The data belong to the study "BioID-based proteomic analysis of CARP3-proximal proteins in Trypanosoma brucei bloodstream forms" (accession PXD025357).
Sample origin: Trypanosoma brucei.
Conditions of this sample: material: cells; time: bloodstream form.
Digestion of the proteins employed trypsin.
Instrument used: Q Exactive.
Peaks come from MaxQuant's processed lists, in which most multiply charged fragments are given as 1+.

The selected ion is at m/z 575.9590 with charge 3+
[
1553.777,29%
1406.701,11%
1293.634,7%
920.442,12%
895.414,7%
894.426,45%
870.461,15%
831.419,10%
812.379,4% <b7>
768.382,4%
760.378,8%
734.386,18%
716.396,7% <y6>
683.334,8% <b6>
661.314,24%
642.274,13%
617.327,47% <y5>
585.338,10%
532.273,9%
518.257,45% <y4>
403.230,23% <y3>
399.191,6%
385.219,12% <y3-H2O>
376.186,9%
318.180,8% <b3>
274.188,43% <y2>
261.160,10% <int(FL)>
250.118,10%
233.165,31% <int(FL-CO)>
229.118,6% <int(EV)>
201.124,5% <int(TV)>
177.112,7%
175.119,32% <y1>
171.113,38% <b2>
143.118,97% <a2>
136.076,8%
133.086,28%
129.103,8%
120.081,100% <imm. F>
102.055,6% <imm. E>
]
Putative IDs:
  AVFLDLEPTVVDEVR and an aluminium ion in place of three protons (+23.958 Da), position not fixed by the fragments (0.90)
Protein match: Tubulin alpha chain (TB927.1.2340, Q4GYY5) | Residues: 65-79 | Measured neutral mass: 1724.855 Da